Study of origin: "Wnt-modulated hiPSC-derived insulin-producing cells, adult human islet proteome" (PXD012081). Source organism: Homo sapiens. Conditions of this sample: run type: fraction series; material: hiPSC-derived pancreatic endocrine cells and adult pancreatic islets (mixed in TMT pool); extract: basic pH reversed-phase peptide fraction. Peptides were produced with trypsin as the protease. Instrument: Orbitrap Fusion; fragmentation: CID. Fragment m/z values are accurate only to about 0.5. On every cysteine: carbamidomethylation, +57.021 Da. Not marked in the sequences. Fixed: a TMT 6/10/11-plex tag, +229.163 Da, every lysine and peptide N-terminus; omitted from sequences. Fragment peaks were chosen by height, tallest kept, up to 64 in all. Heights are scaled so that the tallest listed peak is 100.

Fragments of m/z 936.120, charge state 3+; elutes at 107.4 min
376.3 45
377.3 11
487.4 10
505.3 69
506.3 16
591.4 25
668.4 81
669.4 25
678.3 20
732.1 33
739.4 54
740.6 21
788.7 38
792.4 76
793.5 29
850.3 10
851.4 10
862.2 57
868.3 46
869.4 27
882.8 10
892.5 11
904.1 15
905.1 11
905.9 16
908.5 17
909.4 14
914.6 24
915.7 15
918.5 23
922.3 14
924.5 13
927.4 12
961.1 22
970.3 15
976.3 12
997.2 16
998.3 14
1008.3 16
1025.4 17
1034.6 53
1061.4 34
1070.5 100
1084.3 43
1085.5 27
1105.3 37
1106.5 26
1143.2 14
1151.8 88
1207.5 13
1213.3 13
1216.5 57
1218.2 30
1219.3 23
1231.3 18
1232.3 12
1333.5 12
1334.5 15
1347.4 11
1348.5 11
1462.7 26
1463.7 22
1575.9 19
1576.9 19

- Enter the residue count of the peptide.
  Residue count: 20.

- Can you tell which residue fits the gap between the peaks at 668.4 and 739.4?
  Gap 71.0: alanine (A), residue mass 71.0.

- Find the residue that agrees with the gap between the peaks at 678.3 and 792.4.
  Observed difference: 114.1. Matching residue: asparagine (N). Residue mass: 114.0.

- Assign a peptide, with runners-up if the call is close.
  M(ox)TLSNPSELDELM(ox)SEEAYEK
Reliability: 0.99

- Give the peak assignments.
  376.3 y1, 377.3 y1 13C, 505.3 y2, 506.3 y2 13C, 591.4 b3, 668.4 y3, 669.4 y3 13C, 678.3 b4, 732.1 b11²⁺, 739.4 y4, 740.6 y4 13C, 788.7 b12²⁺, 792.4 b5, 793.5 b5 13C, 862.2 b13²⁺, 868.3 y5, 869.4 y5 13C, 961.1 b15-H2O²⁺, 970.3 b15²⁺, 976.3 b7, 997.2 y6, 1008.3 y15²⁺, 1025.4 b16-H2O²⁺, 1034.6 b16²⁺, 1070.5 b17²⁺, 1084.3 y7, 1105.3 b8, 1106.5 b8 13C, 1151.8 b18²⁺, 1216.5 b19²⁺, 1231.3 y8, 1232.3 y8 13C, 1333.5 b10, 1462.7 b11, 1463.7 b11 13C, 1575.9 b12, 1576.9 b12 13C

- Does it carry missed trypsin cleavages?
  The peptide contains none.

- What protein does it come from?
  Glycine cleavage system H protein, mitochondrial (GCSH, P23434), residues 147 to 166.

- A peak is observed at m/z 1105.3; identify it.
  m/z 1105.3: b8, the first 8 residues (MTLSNPSE), charge 1+.